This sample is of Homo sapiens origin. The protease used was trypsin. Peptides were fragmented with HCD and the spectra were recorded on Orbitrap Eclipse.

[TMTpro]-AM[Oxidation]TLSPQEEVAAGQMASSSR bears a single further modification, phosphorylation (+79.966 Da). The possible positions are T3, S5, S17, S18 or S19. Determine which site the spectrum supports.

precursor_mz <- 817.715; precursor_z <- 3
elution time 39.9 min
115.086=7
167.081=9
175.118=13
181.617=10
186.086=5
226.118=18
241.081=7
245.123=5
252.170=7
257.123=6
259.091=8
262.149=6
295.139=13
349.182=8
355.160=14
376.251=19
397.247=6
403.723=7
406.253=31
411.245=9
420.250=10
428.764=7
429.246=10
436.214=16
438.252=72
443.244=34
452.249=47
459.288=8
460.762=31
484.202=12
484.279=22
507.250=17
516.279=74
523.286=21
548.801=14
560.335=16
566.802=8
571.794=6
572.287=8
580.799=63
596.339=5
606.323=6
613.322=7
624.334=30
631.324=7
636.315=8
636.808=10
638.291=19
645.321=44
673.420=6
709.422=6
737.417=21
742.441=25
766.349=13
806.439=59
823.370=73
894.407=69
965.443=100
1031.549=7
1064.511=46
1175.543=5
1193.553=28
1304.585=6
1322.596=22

The residue carrying it is S5: [TMTpro]-AM[Oxidation]TLS[Phospho]PQEEVAAGQMASSSR. Evidence: b3 at 624.334 and b4 at 737.417. Fits S5. Does not fit T3. The signal assigned to y8 at 823.370, y9 at 894.407 and y10 at 965.443 is compatible with S5 and not with S17. There is a fit between y8 at 823.370, y9 at 894.407 and y10 at 965.443 and S5, and none between y8 at 823.370, y9 at 894.407 and y10 at 965.443 and S18.

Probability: 99%
Peak assignments:
ion	m/z
y1	175.118
int(GQ)	186.086
int(PQ)	226.118
int(EE-H2O)	241.081
y2-NH3	245.123
int(AGQ)	257.123
int(EE)	259.091
y2	262.149
y3	349.182
int(PQE)	355.160
b1	376.251
y4	436.214
b2-CH4SO	459.288
int(PQEE)	484.202
y5	507.250
b2	523.286
b3-CH4SO	560.335
a3	596.339
b3-H2O	606.323
b3	624.334
y6	638.291
b4-CH4SO	673.420
a4	709.422
b4	737.417
y7	766.349
b5-H3PO4	806.439
y8	823.370
y9	894.407
y10	965.443
b7-H3PO4	1031.549
y11	1064.511
y12-H2O	1175.543
y12	1193.553
y13-H2O	1304.585
y13	1322.596